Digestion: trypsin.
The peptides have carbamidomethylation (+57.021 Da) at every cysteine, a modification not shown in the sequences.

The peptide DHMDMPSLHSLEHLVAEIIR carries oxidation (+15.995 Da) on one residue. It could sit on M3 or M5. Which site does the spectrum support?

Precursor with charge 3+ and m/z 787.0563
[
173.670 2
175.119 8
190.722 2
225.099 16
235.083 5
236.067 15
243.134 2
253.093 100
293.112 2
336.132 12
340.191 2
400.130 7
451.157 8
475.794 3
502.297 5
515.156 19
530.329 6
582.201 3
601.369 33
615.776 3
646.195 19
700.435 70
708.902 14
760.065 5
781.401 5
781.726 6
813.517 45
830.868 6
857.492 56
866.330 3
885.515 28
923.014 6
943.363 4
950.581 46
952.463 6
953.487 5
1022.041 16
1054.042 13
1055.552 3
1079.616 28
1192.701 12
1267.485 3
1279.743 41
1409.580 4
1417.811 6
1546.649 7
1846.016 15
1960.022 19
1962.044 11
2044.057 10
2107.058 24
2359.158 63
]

b3 at 400.130, b4 at 515.156 and y17 at 1960.022 will fit M3 but will not fit M5. The modification resides on M3; written in full, DHM[Oxidation]DMPSLHSLEHLVAEIIR.

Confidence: very high, 99%
Peak labels: y1 175.119, y4 530.329, y5 601.369, y6 700.435, y7 813.517, y8 950.581, y8++ 475.794, y9 1079.616, y10 1192.701, y11 1279.743, y12++ 708.902, y15++ 857.492, y16++ 923.014, y17 1960.022, y18 2107.058, y18++ 1054.042, b2 253.093, b3 400.130, b4 515.156, b5 646.195, b8 943.363, b12 1409.580, b13 1546.649, y18-CH4SO++ 1022.041, b2-H2O 235.083, b3-CH4SO 336.132, b4-CH4SO 451.157, b5-CH4SO 582.201, a2 225.099, precursor 2359.158, internal LE 243.134